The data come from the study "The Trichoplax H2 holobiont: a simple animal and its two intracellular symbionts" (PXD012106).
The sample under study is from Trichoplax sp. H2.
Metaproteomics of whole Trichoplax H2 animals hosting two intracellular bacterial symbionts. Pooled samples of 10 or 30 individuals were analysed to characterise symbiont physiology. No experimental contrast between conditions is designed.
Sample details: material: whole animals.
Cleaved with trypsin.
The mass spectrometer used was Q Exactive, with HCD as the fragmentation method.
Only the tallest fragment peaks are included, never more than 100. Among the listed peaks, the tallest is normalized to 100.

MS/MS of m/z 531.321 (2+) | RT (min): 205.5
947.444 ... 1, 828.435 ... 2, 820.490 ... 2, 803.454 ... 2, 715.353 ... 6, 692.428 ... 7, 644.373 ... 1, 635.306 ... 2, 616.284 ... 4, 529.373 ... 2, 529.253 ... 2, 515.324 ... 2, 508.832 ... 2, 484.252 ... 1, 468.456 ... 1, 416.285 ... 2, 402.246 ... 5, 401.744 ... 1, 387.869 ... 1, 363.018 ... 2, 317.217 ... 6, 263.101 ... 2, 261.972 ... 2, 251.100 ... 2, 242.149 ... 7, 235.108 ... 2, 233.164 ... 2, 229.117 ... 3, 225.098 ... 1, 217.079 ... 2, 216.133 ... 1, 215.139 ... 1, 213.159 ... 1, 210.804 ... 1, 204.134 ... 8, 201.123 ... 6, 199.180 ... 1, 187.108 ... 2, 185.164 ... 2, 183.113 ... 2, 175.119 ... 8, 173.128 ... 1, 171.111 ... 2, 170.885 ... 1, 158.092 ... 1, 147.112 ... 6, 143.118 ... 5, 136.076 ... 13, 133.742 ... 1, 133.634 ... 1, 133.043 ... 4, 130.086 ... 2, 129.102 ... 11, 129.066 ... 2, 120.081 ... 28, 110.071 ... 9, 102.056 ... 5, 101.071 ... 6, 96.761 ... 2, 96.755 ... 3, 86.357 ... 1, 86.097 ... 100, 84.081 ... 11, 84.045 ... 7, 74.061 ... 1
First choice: AGLQYLVIGK
Conf.: very high
Modified residues: none | Explained intensity: 61% | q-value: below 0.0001 | Observed mass: 1060.627 Da
Explained peaks: imm L/I 86.097, imm Y 136.076, y1-18 129.102, imm K-17 84.081, y2 204.134, y6 692.428, imm Q-17 84.045, b3 242.149, y1 147.112, y3 317.217, a2 101.071, internal GL-28 143.118, internal LV-28 185.164, b2 129.066, y4 416.285, y1-17 130.086, y5 529.373, internal GL 171.111, y2-17 187.108, y7 820.490, internal LV 213.159